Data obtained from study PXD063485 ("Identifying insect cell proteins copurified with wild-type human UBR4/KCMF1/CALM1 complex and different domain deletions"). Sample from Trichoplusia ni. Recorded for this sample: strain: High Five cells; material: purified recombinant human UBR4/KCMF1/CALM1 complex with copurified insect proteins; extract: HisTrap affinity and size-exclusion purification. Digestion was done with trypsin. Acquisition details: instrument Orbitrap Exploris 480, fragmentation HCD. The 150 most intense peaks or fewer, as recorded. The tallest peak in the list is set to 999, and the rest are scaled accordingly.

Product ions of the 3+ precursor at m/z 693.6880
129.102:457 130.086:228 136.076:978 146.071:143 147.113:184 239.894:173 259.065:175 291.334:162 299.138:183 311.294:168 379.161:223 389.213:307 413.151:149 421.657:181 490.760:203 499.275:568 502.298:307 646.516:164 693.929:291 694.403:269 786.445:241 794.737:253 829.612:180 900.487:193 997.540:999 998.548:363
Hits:
* YSQLFDSLQPNNGLIAGNK 0.90
Chemical formula: C92H143N25O30
Monoisotopic mass: 2078.0433 Da
Error: -0.5 ppm
Matched intensity: 68%
Protein: Epidermal growth factor receptor substrate 15-like 1 (LOC113501223, A0A7E5WBN4)
Position in protein: 143-161
Precursor neutral mass: 2078.042 Da
Order not shown by the fragments: Y1-Q3, L4-Q9, N12-L14, A16-N18
Peak labels: 129.10 is y1-H2O+; 130.09 is y1-NH3+; 136.08 is imm. Y; 147.11 is y1+; 379.16 is b3+; 389.21 is y4+; 490.76 is y10-NH3++; 499.28 is y10++; 502.30 is y5+; 786.45 is y8+; 900.49 is y9+; 997.54 is y10+; 998.55 is y10+ iso1